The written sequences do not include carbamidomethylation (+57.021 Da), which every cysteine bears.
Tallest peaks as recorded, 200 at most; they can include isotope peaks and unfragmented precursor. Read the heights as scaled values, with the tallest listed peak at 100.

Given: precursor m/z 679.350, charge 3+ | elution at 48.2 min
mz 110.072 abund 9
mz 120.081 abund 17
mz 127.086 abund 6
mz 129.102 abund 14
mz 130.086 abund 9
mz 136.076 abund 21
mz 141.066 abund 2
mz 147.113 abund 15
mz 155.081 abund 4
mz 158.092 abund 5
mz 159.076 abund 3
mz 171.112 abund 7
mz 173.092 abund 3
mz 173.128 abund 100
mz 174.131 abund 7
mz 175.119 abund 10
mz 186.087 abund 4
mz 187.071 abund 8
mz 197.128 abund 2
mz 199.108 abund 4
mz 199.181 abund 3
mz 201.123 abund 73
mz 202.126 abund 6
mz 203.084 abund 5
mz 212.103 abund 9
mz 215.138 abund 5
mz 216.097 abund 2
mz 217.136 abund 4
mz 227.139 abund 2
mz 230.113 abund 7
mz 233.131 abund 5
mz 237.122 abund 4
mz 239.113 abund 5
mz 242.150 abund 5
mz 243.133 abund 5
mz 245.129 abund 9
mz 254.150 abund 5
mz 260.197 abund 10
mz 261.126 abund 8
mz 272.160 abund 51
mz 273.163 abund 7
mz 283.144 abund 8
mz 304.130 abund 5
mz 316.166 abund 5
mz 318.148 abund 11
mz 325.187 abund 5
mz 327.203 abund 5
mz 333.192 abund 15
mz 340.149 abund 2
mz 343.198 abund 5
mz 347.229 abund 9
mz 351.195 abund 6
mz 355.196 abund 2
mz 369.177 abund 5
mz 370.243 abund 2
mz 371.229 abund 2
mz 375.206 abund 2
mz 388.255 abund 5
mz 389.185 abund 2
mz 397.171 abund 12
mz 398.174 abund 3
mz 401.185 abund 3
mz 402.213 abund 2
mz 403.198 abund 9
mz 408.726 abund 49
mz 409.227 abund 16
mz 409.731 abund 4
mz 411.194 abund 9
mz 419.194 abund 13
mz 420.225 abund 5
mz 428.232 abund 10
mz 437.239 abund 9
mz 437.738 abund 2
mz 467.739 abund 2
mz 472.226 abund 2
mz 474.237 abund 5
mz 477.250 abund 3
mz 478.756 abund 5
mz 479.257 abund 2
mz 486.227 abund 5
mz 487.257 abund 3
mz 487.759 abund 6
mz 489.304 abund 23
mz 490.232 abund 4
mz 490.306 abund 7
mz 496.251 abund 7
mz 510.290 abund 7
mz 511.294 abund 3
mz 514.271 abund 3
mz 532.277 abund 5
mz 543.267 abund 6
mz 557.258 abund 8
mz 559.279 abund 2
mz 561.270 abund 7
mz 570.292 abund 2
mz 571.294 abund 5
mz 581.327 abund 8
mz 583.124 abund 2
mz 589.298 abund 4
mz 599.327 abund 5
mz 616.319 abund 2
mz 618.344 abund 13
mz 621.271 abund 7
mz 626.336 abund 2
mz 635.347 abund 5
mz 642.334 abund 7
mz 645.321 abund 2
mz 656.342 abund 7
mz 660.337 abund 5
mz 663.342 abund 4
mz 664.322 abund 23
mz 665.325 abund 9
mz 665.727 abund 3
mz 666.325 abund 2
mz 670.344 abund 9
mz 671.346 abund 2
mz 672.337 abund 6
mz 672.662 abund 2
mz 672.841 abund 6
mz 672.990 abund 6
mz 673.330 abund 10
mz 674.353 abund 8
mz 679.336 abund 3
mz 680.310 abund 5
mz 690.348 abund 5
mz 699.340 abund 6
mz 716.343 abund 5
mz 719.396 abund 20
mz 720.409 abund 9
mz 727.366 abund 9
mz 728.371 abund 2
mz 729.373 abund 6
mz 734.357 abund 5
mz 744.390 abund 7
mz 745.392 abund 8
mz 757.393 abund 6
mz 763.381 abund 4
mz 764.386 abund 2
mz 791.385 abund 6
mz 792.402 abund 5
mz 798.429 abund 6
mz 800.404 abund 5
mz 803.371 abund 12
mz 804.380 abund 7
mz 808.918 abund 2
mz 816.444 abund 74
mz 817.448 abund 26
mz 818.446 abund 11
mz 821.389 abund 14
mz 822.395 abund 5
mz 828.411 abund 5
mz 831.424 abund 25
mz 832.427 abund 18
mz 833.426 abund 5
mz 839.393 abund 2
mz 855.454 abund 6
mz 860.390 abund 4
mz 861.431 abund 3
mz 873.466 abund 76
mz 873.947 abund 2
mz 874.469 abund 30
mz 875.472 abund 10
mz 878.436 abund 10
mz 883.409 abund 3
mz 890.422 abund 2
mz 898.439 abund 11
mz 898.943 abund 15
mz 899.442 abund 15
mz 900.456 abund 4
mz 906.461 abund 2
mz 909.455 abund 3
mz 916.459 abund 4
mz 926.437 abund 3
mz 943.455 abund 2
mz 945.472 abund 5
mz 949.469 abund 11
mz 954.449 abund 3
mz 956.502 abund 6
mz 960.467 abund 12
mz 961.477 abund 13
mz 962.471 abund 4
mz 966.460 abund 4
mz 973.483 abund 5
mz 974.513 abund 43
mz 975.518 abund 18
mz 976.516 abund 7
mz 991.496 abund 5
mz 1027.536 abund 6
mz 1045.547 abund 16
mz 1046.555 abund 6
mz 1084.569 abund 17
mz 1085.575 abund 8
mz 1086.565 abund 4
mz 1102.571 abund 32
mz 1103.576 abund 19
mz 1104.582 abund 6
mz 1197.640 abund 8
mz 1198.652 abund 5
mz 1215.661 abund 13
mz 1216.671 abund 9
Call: SLAMTGLM(ox)LGATGPTETQIK 85% / SLAM(ox)TGLMLGATGPTETQIK 10%
The doubt is over which residue is modified.
Modifications: oxidation on M8
Formula: C86H150N22O30S2
Matched intensity: 65%
Organism: Homo sapiens
Precursor neutral mass: 2035.028 Da
Residues whose order the peaks leave open: S1-L2, T5-G6
Annotated peaks, taking the likeliest candidate: 127.09 = int. GP-CO; 129.10 = y1-H2O; 130.09 = y1-NH3; 141.07 = int. TG-H2O; 147.11 = y1; 155.08 = int. GP; 159.08 = int. TG; 171.11 = int. GL; 173.09 = int. AT; 173.13 = a2; 174.13 = a2 M+1; 199.11 = int. PT; 201.12 = b2; 202.13 = b2 M+1; 203.08 = int. AM; 212.10 = int. TQ-H2O; 230.11 = int. TQ; 233.13 = int. LM(ox)-CO; 242.15 = int. QI; 254.15 = b3-H2O; 260.20 = y2; 261.13 = int. LM(ox); 272.16 = b3; 273.16 = b3 M+1; 304.13 = int. AMT; 316.17 = int. LAM; 318.15 = int. GLM(ox); 325.19 = int. TQI-H2O; 343.20 = int. TQI; 351.20 = y6-H2O 2+; 370.24 = y3-H2O; 371.23 = y3-NH3; 375.21 = a4; 388.26 = y3; 389.19 = int. M(ox)LGA; 403.20 = b4; 408.73 = y7 2+; 409.23 = y7 2+ M+1; 409.73 = y7 2+ M+2; 419.19 = int. TGLM(ox); 428.23 = y8-H2O 2+; 437.24 = y8 2+; 437.74 = y8 2+ M+1; 478.76 = y9-H2O 2+; 479.26 = y9-H2O 2+ M+1; 487.76 = y9 2+; 489.30 = y4; 490.31 = y4 M+1; 514.27 = y10-H2O 2+; 557.26 = int. PTETQ; 561.27 = b6; 599.33 = y12-H2O 2+; 618.34 = y5; 656.34 = b7-H2O; 670.34 = int. PTETQI; 671.35 = int. PTETQI M+1; 673.33 = y13-NH3 2+; 674.35 = b7; 719.40 = y6; 757.39 = b8-CH4SO; 798.43 = y7-H2O; 803.37 = b8-H2O; 804.38 = b8-H2O M+1; 808.92 = y16-NH3 2+; 816.44 = y7; 817.45 = y7 M+1; 818.45 = y7 M+2; 821.39 = b8; 822.40 = b8 M+1; 855.45 = y8-H2O; 873.47 = y8; 873.95 = y17-H2O 2+; 874.47 = y8 M+1; 875.47 = y8 M+2; 909.46 = y18-H2O 2+; 916.46 = b9-H2O; 956.50 = y9-H2O; 973.48 = b10-H2O; 974.51 = y9; 975.52 = y9 M+1; 976.52 = y9 M+2; 991.50 = b10; 1027.54 = y10-H2O; 1045.55 = y10; 1046.56 = y10 M+1; 1084.57 = y11-H2O; 1085.58 = y11-H2O M+1; 1102.57 = y11; 1103.58 = y11 M+1; 1104.58 = y11 M+2; 1197.64 = y12-H2O; 1198.65 = y12-H2O M+1; 1215.66 = y12; 1216.67 = y12 M+1

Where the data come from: Material from Homo sapiens was analysed. MS/MS fragmentation: HCD.